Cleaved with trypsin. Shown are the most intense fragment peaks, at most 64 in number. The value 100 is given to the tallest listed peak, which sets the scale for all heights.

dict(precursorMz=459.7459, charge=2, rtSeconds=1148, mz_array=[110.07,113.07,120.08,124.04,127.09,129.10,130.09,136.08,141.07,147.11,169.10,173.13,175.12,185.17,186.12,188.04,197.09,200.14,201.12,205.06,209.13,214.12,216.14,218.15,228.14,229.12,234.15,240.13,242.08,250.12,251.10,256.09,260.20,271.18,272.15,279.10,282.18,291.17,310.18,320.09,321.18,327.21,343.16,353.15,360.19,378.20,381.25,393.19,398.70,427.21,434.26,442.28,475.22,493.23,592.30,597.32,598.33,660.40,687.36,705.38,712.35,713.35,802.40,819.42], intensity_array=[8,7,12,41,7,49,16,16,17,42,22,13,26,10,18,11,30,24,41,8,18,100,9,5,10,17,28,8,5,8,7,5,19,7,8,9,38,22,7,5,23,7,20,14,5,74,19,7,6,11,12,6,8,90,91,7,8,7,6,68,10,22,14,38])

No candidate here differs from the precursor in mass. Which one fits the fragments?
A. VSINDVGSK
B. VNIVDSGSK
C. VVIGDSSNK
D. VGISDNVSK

Best fit: B

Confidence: very high, 99%
Fragment annotation: 214.12 (b2); 592.30 (y6); 493.23 (y5); 378.20 (y4); 705.38 (y7); 129.10 (y1-H2O); 147.11 (y1); 819.42 (y8); 197.09 (b2-NH3); 234.15 (y2); 200.14 (int(NI-CO)); 291.17 (y3); 186.12 (a2); 130.09 (y1-NH3); 802.40 (y8-NH3); 228.14 (int(NI)); 216.14 (y2-H2O); 475.22 (y5-H2O); 327.21 (b3); 310.18 (b3-NH3); 687.36 (y7-H2O); 360.19 (y4-H2O)
Probable second peptide in the scan: GM[Oxidation]DYLSSK (2+), giving 205.06 (b2); 320.09 (b3); 321.18 (y3); 434.26 (y4); 597.32 (y5); 712.35 (y6)